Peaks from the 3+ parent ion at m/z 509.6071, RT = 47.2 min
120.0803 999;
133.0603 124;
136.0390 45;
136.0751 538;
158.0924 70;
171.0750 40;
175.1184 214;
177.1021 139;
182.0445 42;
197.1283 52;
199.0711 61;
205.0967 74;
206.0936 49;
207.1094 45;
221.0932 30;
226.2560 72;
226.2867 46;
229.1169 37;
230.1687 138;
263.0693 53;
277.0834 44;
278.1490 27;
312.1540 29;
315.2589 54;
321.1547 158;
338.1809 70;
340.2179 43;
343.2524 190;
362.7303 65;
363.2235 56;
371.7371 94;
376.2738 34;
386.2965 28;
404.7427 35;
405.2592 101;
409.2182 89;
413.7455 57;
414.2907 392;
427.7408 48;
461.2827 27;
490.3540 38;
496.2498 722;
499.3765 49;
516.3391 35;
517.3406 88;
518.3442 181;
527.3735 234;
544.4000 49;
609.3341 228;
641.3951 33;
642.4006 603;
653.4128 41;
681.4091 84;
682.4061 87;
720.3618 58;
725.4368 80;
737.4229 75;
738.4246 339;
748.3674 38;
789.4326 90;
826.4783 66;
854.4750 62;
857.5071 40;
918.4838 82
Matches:
#1 (tmt)-LALDM(ox)EISAYR - very high
Formula: C64[13C]4H112N15[15N]O21S | Precursor error: -1.2 ppm | Intensity explained: 54% | Cleavages seen: 10 of 10 | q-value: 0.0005 | From protein: Lamin-B1 (LMNB1, P20700) | Species: Homo sapiens | Observed mass: 1525.799 Da | Residues the ladder does not order: none
Explained peaks: 175.1184 (y_1) | 338.1809 (y_2) | 409.2182 (y_3) | 496.2498 (y_4) | 609.3341 (y_5) | 343.2524 (b_1) | 414.2907 (b_2) | 527.3735 (b_3) | 642.4006 (b_4) | 789.4326 (b_5) | 918.4838 (b_6) | 158.0924 (y_1-17) | 321.1547 (y_2-17) | 720.3618 (y_6-18) | 725.4368 (b_5-64) | 854.4750 (b_6-64) | 315.2589 (a_1) | 386.2965 (a_2) | 499.3765 (a_3) | 229.1169 (internal LD) | 263.0693 (internal DM(ox)) | 277.0834 (internal M(ox)E) | 136.0751 (immonium Y) | 230.1687 (tag ion)

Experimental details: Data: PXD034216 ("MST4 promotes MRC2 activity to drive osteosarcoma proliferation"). Sample source (organism): Homo sapiens. Recorded for this sample: strain: SaOS-2; material: osteosarcoma cells; tmt mix: MST4 overexpression and empty vector control, three replicates each. The digesting enzyme was trypsin. Instrument: Orbitrap Fusion; fragmentation: HCD.